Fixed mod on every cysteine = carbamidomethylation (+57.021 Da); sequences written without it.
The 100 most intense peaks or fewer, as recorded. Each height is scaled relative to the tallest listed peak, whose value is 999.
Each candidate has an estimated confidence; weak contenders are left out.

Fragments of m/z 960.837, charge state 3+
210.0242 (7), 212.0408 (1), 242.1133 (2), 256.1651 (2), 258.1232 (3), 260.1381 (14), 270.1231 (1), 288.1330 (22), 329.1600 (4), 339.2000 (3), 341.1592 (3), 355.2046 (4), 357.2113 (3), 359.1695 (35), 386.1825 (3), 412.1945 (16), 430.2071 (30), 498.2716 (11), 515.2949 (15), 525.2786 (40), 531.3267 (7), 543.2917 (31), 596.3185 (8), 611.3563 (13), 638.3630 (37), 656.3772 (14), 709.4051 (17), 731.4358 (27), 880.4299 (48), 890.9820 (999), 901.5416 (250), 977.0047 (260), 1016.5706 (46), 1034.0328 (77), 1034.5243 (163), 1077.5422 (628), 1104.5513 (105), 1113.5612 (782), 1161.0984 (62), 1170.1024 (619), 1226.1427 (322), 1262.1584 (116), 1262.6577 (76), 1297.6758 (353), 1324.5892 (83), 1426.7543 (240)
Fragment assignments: y5 (531.3267), y7 (731.4358), y9 (901.5416), y10 (1016.5706), y15 (1426.7543), y18(2+) (890.9820), y20(2+) (977.0047), y21(2+) (1034.0328), y22(2+) (1077.5422), y25(2+) (1226.1427), b2 (288.1330), b3 (359.1695), b4 (430.2071), b5 (543.2917), b6 (656.3772), y23-NH3(2+) (1104.5513), y24-NH3(2+) (1161.0984), b2-H2O (270.1231), b3-H2O (341.1592), b4-H2O (412.1945), b5-H2O (525.2786), b6-H2O (638.3630), b7-H2O (709.4051), a2 (260.1381), a5 (515.2949), int AAL (256.1651), int WA (258.1232), int WAA (329.1600), int PTR (355.2046), int ITAA (357.2113)
Suggested sequence: TWAALLASNGDPTRPGNAADGITVITAAR
Est. probability: 0.90
Mods: none | Monoisotopic mass: 2879.4890 Da | Matched intensity: 59% | Cleavages seen: 14 of 28 | Protein: Conserved secreted protein (CMN_00309, A0AAI8ZFZ3) | Residues: 184-212 | Species: Clavibacter nebraskensis | Measured neutral mass: 2879.489 Da | Order taken from the database: T1-W2, G10-D11, P12-R14, P15-A19, G21-I22, T23-V24, I25-R29

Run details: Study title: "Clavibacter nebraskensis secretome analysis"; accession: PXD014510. The sample was taken from Clavibacter nebraskensis NCPPB 2581. Secretomes of a highly aggressive and a weakly aggressive Clavibacter nebraskensis strain were compared after growth in host (corn) and non-host (tomato) xylem sap. The design crosses two strains with two xylem sap media, with biological replicates, analysed by bottom-up proteomics. Experimental condition: material: bacterial secretome; strain: DOAB232 (weakly aggressive); medium: tomato xylem sap (non-host). Proteolysis: trypsin. Tandem mass spectra were obtained on Q Exactive.